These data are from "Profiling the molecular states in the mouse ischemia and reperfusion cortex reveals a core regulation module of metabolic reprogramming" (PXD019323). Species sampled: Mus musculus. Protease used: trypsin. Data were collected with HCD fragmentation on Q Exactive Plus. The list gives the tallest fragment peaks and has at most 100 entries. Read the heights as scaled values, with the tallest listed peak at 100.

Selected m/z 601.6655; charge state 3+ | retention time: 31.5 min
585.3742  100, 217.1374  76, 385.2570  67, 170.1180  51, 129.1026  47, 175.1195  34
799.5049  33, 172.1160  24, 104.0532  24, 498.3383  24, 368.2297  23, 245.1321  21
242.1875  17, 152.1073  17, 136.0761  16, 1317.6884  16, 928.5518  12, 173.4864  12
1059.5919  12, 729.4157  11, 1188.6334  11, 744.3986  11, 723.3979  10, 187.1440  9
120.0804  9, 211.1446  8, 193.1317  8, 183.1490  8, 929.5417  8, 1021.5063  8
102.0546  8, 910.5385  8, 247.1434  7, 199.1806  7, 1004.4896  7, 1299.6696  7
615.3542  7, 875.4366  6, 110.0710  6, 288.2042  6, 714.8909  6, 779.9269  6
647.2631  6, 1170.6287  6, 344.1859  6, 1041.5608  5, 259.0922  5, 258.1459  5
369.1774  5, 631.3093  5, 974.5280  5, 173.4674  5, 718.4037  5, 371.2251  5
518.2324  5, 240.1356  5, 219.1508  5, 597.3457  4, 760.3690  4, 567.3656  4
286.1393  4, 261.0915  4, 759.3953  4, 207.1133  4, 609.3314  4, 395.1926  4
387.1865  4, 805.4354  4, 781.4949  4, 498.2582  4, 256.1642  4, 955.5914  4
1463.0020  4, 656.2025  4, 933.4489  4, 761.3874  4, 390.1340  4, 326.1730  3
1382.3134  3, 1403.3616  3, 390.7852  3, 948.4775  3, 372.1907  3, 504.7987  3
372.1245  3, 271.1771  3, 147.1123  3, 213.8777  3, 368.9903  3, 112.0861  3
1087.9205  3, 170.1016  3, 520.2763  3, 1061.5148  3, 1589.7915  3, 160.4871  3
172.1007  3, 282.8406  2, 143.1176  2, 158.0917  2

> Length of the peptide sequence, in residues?
Peptide length = 14 residues.

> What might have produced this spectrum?
MILKEEMEK(hib)SLPIR, 90%

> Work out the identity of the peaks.
y5+	585.3742
a2+	217.1374
y3+	385.2570
y1+	175.1195
y6+	799.5049
imm(M)	104.0532
y4+	498.3383
y3-NH3+	368.2297
b2+	245.1321
int. LK	242.1875
y10+	1317.6884
y7+	928.5518
y8+	1059.5919
y9+	1188.6334
b6+	744.3986
y11++	723.3979
int. LP	211.1446
y3++	193.1317
int. LP-CO	183.1490
imm(E)	102.0546
y7-H2O+	910.5385
b8+	1004.4896
y10-H2O+	1299.6696
b5+	615.3542
b7+	875.4366
y2+	288.2042
y12++	779.9269
y9-H2O+	1170.6287
int. EE	259.0922
int. KE	258.1459
int. KEE-H2O	369.1774
int. KEEM	518.2324
int. KE-H2O	240.1356
b5-H2O+	597.3457
y5-H2O+	567.3656
int. EM	261.0915
int. KEE	387.1865
y6-H2O+	781.4949
int. EEM	390.1340
int. EEM-H2O	372.1245
y2-NH3+	271.1771
imm(R-NH3)	112.0861
y1-NH3+	158.0917